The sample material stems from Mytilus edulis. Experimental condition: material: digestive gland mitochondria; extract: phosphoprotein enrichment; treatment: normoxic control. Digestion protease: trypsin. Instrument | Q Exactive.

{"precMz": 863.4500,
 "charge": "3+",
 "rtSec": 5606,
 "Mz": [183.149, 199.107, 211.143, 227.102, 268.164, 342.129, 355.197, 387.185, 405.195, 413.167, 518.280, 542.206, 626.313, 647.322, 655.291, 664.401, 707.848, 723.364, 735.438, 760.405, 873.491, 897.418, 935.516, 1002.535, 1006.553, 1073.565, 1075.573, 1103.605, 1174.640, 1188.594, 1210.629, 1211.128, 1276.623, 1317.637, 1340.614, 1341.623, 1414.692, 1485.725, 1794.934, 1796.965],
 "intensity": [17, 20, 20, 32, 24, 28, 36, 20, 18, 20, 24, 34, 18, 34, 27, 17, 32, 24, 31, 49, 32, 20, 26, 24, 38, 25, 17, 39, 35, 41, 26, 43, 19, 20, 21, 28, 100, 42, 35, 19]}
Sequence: APPSSPEKPLVAPEDAEIIEIEEK
Probability: 99%
Close rivals: n/a
Modifications: none | Chemical formula: C115H186N26O41 | Calculated monoisotopic mass: 2587.3269 Da | Matched intensity: 79% | Backbone bonds with an ion: 13 of 23 | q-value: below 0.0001 | Precursor neutral mass: 2587.328 Da | Stretches of unproven order: A1-P2, P3-K8, P9-V11, E22-K24
Explained peaks:
- 1414.692: y12
- 760.405: y6
- 1211.128: y22++ iso1
- 1485.725: y13
- 1188.594: y10
- 1103.605: b11
- 355.197: int. PEK
- 1794.934: y16
- 1174.640: b12
- 542.206: int. PEDAE
- 647.322: y5
- 227.102: int. PE
- 707.848: y12++
- 873.491: y7
- 342.129: int. PED
- 655.291: int. PEDAEI
- 1210.629: y22++
- 1073.565: y9
- 1002.535: y8
- 268.164: int. VAP
- 518.280: y4
- 413.167: int. APED
- 199.107: int. PE-CO
- 387.185: y3-H2O
- 1317.637: y11
- 211.143: int. PL
- 626.313: int. PSSPEK
- 405.195: y3
- 183.149: int. PL-CO
- 664.401: int. PEKPLV